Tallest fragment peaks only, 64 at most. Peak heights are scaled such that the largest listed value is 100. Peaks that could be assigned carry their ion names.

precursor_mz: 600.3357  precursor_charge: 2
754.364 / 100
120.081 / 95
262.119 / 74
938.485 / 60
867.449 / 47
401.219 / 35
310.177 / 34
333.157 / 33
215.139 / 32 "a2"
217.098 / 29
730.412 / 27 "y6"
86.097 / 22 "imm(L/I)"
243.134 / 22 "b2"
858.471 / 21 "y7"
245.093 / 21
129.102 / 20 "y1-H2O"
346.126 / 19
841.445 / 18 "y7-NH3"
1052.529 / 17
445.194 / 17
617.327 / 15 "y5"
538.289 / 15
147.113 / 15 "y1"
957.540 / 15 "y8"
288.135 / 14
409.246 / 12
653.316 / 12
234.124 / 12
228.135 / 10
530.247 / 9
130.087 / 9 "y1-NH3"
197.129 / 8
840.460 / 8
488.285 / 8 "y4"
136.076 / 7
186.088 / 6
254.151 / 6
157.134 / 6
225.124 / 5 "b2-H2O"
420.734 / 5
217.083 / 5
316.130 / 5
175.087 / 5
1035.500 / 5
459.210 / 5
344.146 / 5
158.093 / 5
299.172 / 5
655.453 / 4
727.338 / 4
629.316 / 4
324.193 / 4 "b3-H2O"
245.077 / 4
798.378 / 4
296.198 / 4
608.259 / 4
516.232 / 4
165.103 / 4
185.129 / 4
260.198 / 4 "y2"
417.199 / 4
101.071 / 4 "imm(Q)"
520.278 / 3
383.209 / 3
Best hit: ELVQLQ(deam)NNLK [75%] / ELVQLQN(deam)NLK [15%] / ELVQLQNN(deam)LK [10%]

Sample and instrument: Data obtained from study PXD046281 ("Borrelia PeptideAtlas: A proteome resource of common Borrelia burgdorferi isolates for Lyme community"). Sample organism: Borreliella burgdorferi. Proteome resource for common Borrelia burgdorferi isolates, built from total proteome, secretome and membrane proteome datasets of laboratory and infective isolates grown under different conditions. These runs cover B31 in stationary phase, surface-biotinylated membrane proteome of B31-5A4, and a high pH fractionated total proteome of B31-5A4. Experimental condition: run type: fraction series; strain: B31-5A4; extract: total proteome, high pH reversed-phase fractionation; fraction: fraction 11.